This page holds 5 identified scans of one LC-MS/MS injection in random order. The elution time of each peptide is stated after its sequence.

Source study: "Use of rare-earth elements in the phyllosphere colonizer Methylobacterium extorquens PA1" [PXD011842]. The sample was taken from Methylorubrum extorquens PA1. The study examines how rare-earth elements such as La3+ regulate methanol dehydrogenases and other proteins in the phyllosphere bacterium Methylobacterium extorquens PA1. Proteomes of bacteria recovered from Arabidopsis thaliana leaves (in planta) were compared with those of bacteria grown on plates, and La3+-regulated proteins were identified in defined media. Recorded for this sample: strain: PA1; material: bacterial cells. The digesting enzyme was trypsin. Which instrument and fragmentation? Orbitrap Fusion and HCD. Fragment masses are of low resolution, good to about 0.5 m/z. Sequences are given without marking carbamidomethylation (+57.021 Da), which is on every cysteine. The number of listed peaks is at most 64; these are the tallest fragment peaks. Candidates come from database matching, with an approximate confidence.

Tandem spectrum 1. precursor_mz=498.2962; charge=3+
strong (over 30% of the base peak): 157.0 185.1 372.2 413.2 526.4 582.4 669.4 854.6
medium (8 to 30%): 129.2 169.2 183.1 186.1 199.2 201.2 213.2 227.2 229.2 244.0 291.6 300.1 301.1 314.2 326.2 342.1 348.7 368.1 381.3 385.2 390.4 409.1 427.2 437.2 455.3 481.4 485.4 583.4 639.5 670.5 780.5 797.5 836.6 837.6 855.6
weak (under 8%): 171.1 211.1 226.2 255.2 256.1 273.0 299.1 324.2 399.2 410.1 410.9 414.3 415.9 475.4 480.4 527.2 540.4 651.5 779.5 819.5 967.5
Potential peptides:
1. LAEVLIGQSPIAGPK - high, 99%
Peak identities:
582.4  y6
669.4  y7
413.2  b4
526.4  b5
185.1  b2
854.6  y9
372.2  y4
157.0  a2
314.2  b3
301.1  y3
583.4  y6 iso1
385.2  a4
670.5  y7 iso1
855.6  y9 iso1
485.4  y5
639.5  b6
780.5  y8-NH3
797.5  y8
390.4  y8-H2O++
348.7  b7++
227.2  y2-NH3
326.2  y7-H2O++
414.3  b4 iso1
779.5  y8-H2O
527.2  b5 iso1
226.2  y2-H2O
399.2  y8++
967.5  y10
475.4  y10-H2O++
RT: 66.4 min

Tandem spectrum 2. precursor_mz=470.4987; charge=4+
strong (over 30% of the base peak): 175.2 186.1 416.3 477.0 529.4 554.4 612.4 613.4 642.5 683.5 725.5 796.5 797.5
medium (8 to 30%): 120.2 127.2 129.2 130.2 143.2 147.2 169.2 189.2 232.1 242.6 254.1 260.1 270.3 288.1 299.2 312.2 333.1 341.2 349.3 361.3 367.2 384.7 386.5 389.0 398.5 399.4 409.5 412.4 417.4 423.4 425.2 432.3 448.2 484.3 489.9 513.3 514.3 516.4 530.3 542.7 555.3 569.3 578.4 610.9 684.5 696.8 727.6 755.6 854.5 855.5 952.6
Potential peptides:
1. KPDGDVLAMGVIEEIHR - high, 99%
Peak identities:
796.5  y6 or b8
612.4  b6
477.0  y8++
683.5  y5
175.2  y1
554.4  y4
725.5  b7
513.3  b5
684.5  y5 iso1
952.6  y8
312.2  y2
425.2  y3
542.7  y9++ or b11++
341.2  b3
514.3  b5 iso1
RT: 63.7 min

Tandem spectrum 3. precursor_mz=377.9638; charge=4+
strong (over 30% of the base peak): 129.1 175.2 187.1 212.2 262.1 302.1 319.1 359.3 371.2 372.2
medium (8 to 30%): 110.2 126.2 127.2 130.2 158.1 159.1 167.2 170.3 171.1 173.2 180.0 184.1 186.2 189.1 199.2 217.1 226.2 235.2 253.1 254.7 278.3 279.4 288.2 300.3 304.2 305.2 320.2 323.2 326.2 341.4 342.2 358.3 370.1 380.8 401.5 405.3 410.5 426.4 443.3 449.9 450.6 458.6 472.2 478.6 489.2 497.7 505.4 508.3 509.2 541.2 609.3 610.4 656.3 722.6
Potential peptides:
1. ISGNKTWITHPVR - high, 99%
Peak identities:
371.2  y3
175.2  y1
508.3  y4
609.3  y5
505.4  y8++
173.2  a2
509.2  y4 iso1
159.1  immonium W
158.1  y1-NH3
RT: 24.2 min

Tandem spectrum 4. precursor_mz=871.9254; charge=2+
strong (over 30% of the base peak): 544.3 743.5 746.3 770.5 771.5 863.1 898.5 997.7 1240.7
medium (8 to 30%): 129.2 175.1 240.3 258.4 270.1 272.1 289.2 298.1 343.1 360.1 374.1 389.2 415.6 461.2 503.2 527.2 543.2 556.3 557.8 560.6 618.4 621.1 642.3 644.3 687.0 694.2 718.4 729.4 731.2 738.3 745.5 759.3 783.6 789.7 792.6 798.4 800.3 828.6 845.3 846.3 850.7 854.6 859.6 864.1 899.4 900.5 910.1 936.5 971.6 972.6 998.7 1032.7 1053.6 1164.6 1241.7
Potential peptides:
1. AWNMGWVKPEPSANR - high, 99%
Peak identities:
770.5  y7
743.5  y13++
997.7  y9
898.5  y8
863.1  prec-H2O++
1240.7  y11
544.3  y5
771.5  y7 iso1
746.3  b6
621.1  y11++
1053.6  b9-NH3
845.3  b7
543.2  b5-NH3
729.4  b6-NH3
899.4  y8 iso1
503.2  b4
998.7  y9 iso1
175.1  y1
1241.7  y11 iso1
272.1  y2-NH3
360.1  y3
289.2  y2
718.4  a6
846.3  b7 iso1
RT: 52.5 min

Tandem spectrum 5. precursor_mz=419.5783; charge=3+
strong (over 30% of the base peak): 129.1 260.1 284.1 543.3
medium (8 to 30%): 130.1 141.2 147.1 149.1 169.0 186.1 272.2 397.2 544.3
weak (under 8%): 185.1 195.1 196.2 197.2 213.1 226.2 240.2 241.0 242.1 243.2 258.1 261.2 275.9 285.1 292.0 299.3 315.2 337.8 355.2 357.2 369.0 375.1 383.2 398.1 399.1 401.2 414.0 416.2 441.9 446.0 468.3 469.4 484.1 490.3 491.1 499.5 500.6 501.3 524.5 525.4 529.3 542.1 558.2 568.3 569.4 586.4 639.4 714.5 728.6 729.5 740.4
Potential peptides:
1. KETGIGKPADLK - high, 99%
Peak identities:
129.1  y1-H2O
260.1  y2
543.3  y5
147.1  y1
272.2  y5++
397.2  b8-H2O++
544.3  y5 iso1
258.1  b2
586.4  b6
728.6  y7
714.5  b7
529.3  b5
416.2  b4
729.5  y7 iso1
RT: 12.5 min